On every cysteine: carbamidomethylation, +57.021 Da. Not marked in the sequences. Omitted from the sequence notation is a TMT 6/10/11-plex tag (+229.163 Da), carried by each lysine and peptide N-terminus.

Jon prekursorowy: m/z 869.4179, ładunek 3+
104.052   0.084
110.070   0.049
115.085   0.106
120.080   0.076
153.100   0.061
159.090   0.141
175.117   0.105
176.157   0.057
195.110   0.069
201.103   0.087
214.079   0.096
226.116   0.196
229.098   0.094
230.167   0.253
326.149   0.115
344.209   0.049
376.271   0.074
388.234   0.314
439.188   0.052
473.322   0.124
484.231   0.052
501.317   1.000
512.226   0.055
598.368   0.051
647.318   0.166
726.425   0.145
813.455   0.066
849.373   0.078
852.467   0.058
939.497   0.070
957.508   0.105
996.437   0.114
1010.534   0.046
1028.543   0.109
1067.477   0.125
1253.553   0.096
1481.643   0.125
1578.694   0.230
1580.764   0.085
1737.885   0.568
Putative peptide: SAIPQSGSAPPMWAFSDYTHAR, 99%
Mods: only the fixed ones | Formula: C114[13C]4H173N30[15N]O34S | Calculated monoisotopic mass: 2605.2586 Da | Precursor mass error: -10.3 ppm | Intensity explained: 78% | Cleavages seen: 14 of 21 | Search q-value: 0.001 | Taxon: Nematostella vectensis | Precursor neutral mass: 2605.232 Da | Residues the ladder does not order: S1-A2, G7-S8, P11-M12, S16-D17, Y18-A21
Peaks accounted for: 501.317 b3+, 388.234 b2+, 230.167 intact tag, 1578.694 y13+, 226.116 internal PQ, 647.318 y5+, 726.425 b5+, 159.090 immonium W, 1481.643 y12+, 1067.477 y9+, 473.322 a3+, 326.149 internal PPM, 996.437 y8+, 1028.543 b9+, 175.117 y1+, 957.508 b8+, 1253.553 y10+, 229.098 internal PM, 201.103 internal PM-CO, 104.052 immonium M, 849.373 y7+, 120.080 immonium F, 939.497 b8-H2O+, 195.110 internal PP, 813.455 b6+, 852.467 b7-H2O+, 512.226 internal PPMW, 598.368 b4+, 110.070 immonium H, 1010.534 b9-H2O+

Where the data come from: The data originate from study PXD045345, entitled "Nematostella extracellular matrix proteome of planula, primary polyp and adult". Origin (species): Nematostella vectensis. Sample details: material: decellularized mesoglea (extracellular matrix). Peptides were generated by digestion with trypsin. Spectra from Q Exactive.